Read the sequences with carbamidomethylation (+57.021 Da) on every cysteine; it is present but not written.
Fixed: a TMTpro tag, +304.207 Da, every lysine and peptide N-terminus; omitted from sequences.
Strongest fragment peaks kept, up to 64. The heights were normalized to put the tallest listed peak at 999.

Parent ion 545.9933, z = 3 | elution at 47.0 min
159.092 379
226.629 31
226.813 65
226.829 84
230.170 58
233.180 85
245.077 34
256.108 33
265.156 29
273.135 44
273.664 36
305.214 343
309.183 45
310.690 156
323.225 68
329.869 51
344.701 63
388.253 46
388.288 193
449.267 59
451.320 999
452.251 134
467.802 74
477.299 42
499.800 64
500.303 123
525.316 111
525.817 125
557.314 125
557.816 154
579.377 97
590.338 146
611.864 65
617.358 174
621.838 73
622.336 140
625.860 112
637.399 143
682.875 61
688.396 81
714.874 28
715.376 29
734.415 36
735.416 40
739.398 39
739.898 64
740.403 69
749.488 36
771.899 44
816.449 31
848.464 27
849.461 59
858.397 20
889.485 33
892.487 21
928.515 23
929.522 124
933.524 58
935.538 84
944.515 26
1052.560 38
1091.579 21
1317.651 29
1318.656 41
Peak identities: {"y(1) +K": 451.320, "y(2) +Q": 579.377, "y(4) +GL": 749.488, "b(2) +GS": 449.267, "b(4) +PA": 617.358, "b(5) +A": 688.396, "b(6) +Q": 816.449, "b(8) +AG": 944.515, "tag ion": 305.214}
Putative peptide: GSPAAQAGLQK
Conf.: 0.99
Other possibilities: none close
Modified residues: only the fixed ones
Monoisotopic mass: 1634.9601 Da
Matched intensity: 31%
Backbone bonds with an ion: 8 of 10
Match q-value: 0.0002
Residues whose order the peaks leave open: G1-S2, P3-A4

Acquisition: Digested with trypsin. The peptides were measured on Orbitrap Fusion Lumos.